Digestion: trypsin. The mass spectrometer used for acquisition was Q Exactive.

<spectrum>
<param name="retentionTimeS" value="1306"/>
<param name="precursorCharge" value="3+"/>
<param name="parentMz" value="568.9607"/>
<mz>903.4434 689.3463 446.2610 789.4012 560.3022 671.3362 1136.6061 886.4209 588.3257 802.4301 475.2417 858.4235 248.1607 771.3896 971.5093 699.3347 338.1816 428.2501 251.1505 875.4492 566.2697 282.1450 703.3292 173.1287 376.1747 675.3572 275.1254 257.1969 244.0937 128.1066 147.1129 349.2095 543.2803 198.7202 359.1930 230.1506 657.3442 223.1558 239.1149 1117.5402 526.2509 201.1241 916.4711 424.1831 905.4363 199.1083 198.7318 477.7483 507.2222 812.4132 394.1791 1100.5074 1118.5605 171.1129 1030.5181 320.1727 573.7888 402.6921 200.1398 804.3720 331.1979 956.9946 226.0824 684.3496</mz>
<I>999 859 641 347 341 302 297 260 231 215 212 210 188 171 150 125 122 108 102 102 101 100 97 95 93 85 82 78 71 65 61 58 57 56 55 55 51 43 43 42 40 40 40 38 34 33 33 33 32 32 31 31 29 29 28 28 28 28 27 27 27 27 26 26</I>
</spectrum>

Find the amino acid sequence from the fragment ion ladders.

The neutral mass of the precursor (m/z 568.9607, 3+) is 1703.860 Da.

Starting from water plus a proton (19.018), the y series reads from the C-terminus:
y1 147.1129: +128.0951 = K
y2 248.1607: +101.0478 = T
y3 349.2095: +101.0488 = T
y4 446.2610: +97.0515 = P
y5 560.3022: +114.0412 = N
y6 689.3463: +129.0441 = E
y7 802.4301: +113.0838 = L/I
y8 916.4711: +114.0410 = N
y9 1030.5181: +114.0470 = N
y10 1117.5402: +87.0221 = S
Going from the last y ion to the whole peptide (MH+): 587.33 = residues not identified by this step

b ladder as read from the N-terminus, with a proton (1.007) as the base:
b2 201.1241: +200.1168 = maybe L/I + S, or T + V; order not shown
b3 338.1816: +137.0575 = H
b4 475.2417: +137.0601 = H
b5 588.3257: +113.0840 = L/I
b6 675.3572: +87.0315 = S
b7 789.4012: +114.0440 = N
b8 903.4434: +114.0422 = N

The steps fix <gap 200.1168>HHLSNNLENPTTK, where a mass stands for residues that they leave open. L = Leu or Ile.

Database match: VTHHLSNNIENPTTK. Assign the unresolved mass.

VT weighs 200.116, for the gap of 200.1168.
Its calculated mass is 1703.859 Da, and the precursor gives 1703.860.

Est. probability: 0.99
Peak identities:
147.1129	y1+
171.1129	internal PT-CO
173.1287	a2+
199.1083	internal PT
201.1241	b2+
223.1558	internal HL-CO
226.0824	internal EN-H2O
230.1506	y2-H2O+
239.1149	internal TH
244.0937	internal EN
248.1607	y2+
251.1505	internal HL
275.1254	internal HH
320.1727	b3-H2O+
331.1979	y3-H2O+
338.1816	b3+
349.2095	y3+
376.1747	internal THH
428.2501	y4-H2O+
446.2610	y4+
475.2417	b4+
543.2803	y5-NH3+
560.3022	y5+
588.3257	b5+
657.3442	b6-H2O+
671.3362	y6-H2O+
675.3572	b6+
684.3496	y12++
689.3463	y6+
771.3896	b7-H2O+
789.4012	b7+
802.4301	y7+
875.4492	a8+
886.4209	b8-NH3+
903.4434	b8+
916.4711	y8+
1030.5181	y9+
1117.5402	y10+